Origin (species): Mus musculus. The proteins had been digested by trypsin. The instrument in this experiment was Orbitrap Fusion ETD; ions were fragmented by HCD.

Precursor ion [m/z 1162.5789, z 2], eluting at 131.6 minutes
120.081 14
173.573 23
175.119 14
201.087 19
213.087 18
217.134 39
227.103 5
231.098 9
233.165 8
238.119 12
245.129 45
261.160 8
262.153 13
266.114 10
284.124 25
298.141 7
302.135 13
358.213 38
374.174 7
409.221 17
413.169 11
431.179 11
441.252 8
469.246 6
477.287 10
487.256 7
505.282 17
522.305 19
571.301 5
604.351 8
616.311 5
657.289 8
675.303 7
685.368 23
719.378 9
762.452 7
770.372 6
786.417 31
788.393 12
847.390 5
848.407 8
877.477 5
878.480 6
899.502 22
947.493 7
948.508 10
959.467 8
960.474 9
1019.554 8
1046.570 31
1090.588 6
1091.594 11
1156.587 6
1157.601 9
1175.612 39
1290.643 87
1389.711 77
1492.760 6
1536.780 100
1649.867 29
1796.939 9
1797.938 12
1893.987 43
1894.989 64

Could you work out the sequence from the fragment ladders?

The precursor m/z of 1162.5789 at charge 2+ translates to a neutral mass of 2323.143 Da.

y ions read from the C-terminal end; the starting point is water plus a proton (19.018):
y1 175.119: +156.101 = R
y2 262.153: +87.034 = S
y3 409.221: +147.068 = F
y4 522.305: +113.084 = L/I
y5 685.368: +163.063 = Y
y6 786.417: +101.049 = T
y7 899.502: +113.085 = L/I
y8 1046.570: +147.068 = F
y9 1175.612: +129.042 = E
y10 1290.643: +115.031 = D
y11 1389.711: +99.068 = V
y12 1536.780: +147.069 = F
y13 1649.867: +113.087 = L/I
y14 1796.939: +147.072 = F
y15 1893.987: +97.048 = P
Whole peptide (MH+) minus the last y ion: 430.16 = an open gap

In the b series, reading runs from the N-terminus and begins at a proton (1.007):
b2 231.098: +230.091 = a gap that fits E + T, or M + V (order open)
b3 302.135: +71.037 = A
b4 431.179: +129.044 = E
b6 675.303: +244.124 = a gap that fits F + P, or L/I + M (order open)
b7 788.393: +113.090 = L/I

Putting the steps together: {230.091}AEPFLFVDEFLTYLFSR. This is not a full sequence. L is written for L/I.

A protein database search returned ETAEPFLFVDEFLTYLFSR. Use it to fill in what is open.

- ET: calculated 230.090, observed 230.091
Whole peptide: calculated 2323.141 Da, measured 2323.143.

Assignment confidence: very strong
Explained peaks: 175.119 [y1] | 262.153 [y2] | 409.221 [y3] | 522.305 [y4] | 685.368 [y5] | 786.417 [y6] | 899.502 [y7] | 1046.570 [y8] | 1175.612 [y9] | 1290.643 [y10] | 1389.711 [y11] | 1536.780 [y12] | 1649.867 [y13] | 1796.939 [y14] | 1893.987 [y15] | 947.493 [y15^2] | 231.098 [b2] | 302.135 [b3] | 431.179 [b4] | 675.303 [b6] | 788.393 [b7] | 245.129 [y2-17] | 505.282 [y4-17] | 1157.601 [y9-18] | 213.087 [b2-18] | 284.124 [b3-18] | 413.169 [b4-18] | 657.289 [b6-18] | 770.372 [b7-18] | 201.087 [int. AE] | 227.103 [int. EP] | 233.165 [int. FL-28] | 261.160 [int. FL] | 298.141 [int. AEP] | 358.213 [int. PFL] | 374.174 [int. EPF] | 487.256 [int. EPFL] | 604.351 [int. PFLFV] | 719.378 [int. PFLFVD] | 120.081 [F immonium] | 1797.938 [y14 iso1] | 1894.989 [y15 iso1]
Looks chimeric with: FPDMAANVIPVLMEFLSDSNEAAAADVLEFVR, charge 3, m/z 1161.24; its peaks: 762.452 [y6] | 877.477 [y7] | 959.467 [b9] | 1019.554 [y9] | 1090.588 [y10]